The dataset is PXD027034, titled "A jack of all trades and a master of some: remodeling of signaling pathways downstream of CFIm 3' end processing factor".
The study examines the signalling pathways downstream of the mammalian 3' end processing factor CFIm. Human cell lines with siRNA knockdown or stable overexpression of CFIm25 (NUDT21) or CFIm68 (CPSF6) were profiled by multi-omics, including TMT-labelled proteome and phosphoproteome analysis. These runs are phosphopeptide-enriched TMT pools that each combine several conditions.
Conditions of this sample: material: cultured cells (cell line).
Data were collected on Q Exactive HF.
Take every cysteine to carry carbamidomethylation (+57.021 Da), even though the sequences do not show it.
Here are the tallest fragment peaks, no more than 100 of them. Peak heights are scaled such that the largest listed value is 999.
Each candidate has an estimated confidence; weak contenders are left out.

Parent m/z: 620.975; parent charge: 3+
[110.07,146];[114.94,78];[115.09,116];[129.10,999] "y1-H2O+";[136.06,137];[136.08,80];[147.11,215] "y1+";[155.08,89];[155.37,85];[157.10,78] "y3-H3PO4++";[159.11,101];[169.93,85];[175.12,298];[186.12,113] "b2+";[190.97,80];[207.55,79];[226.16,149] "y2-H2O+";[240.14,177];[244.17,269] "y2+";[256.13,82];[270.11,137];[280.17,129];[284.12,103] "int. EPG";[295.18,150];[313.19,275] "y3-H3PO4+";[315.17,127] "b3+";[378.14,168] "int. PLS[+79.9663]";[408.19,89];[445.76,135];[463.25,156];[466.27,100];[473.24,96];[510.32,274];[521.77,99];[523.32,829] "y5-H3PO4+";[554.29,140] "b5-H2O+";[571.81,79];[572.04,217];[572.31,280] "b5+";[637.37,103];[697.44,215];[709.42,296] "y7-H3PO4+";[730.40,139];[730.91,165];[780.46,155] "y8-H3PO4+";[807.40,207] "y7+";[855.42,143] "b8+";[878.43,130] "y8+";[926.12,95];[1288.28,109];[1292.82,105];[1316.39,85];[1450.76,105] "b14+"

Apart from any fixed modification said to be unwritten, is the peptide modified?
Yes, the peptide bears phosphorylation on S15.

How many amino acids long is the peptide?
17 residues in total.

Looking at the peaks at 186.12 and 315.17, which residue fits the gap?
Measured gap 129.05 versus residue mass 129.04: a match to glutamate (E).

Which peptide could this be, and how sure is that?
GKEKEPGEQASVPLS[+79.9663]PK
Reliability: 99%